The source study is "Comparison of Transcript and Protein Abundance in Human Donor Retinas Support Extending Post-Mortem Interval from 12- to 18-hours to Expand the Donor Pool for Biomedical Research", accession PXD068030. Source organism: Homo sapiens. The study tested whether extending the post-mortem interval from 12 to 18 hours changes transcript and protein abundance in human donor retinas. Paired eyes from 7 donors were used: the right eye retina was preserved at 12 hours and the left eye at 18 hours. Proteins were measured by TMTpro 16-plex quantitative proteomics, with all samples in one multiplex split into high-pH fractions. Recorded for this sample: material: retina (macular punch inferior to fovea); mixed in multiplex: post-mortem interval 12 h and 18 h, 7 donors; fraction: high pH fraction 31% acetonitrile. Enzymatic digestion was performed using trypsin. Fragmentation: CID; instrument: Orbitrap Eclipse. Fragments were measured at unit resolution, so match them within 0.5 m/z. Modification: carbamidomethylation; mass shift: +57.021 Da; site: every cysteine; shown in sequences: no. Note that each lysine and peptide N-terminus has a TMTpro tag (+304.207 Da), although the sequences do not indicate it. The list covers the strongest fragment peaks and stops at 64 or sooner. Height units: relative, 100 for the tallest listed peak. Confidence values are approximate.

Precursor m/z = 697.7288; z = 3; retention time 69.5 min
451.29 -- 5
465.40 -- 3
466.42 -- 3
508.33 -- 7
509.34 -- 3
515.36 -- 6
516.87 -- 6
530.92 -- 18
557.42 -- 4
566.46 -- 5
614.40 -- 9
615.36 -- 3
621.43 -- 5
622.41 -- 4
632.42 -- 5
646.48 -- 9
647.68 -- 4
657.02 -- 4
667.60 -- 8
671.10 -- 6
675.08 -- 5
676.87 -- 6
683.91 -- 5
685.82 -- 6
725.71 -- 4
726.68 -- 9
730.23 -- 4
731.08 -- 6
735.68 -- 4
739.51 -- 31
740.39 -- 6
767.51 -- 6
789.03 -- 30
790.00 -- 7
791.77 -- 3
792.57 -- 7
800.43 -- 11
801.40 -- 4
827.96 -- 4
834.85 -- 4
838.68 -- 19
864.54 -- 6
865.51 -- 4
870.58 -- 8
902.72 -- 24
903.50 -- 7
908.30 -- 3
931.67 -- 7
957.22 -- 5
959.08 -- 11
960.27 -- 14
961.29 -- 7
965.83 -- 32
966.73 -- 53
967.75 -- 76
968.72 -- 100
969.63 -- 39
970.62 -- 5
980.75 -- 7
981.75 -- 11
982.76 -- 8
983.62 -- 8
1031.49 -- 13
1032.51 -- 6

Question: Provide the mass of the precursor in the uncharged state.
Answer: 2090.165 Da, which is the difference m/z − 1.00728 multiplied by 3.

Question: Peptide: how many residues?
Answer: Length: 15 residues.

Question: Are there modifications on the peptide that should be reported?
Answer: No, none.

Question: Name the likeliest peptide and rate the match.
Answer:
1. LRPLFEACGEVVQIR | 0.99

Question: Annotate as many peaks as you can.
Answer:
y(4)+: 515.36
y(5)+: 614.40
y(7)+: 800.43
y(8)+: 960.27
y(9)+: 1031.49
b(5)+: 931.67
b(6)++: 530.92
b(8)++: 646.48
b(10)++: 739.51
b(11)++: 789.03
b(12)++: 838.68
b(13)++: 902.72
b(14)++: 959.08
y(5)+ isotope: 615.36
y(7)+ isotope: 801.40
y(8)+ isotope: 961.29
y(9)+ isotope: 1032.51

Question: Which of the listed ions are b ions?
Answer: b5, b6, b8, b10, b11, b12, b13 and b14.

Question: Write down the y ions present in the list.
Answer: y4, y5, y7, y8 and y9.